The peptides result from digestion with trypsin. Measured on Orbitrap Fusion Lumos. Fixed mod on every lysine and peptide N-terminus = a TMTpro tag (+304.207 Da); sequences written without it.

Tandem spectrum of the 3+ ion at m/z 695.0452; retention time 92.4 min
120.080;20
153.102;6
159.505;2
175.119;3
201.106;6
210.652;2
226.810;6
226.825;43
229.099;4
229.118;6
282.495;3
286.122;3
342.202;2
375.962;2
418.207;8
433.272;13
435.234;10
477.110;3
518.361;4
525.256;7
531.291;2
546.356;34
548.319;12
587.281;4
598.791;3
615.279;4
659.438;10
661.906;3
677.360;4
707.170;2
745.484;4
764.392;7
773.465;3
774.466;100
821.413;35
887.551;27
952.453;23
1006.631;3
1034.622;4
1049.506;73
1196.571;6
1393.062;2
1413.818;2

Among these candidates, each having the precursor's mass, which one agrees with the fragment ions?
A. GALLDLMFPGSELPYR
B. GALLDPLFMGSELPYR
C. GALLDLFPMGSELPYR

Answer: C

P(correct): 0.99
Identified fragments:
mz,ion
120.080,immonium F
175.119,y1
201.106,PM-CO internal
229.099,PM internal
229.118,LD internal
286.122,PMG internal
342.202,LLD internal
418.207,y3-NH3
433.272,b2
435.234,y3
518.361,a3
525.256,y9^2
531.291,y4-NH3
546.356,b3
548.319,y4
598.791,y10^2
615.279,PMGSEL internal
659.438,b4
677.360,y5
764.392,y6
774.466,b5
821.413,y7
887.551,b6
952.453,y8
1034.622,b7
1049.506,y9
1196.571,y10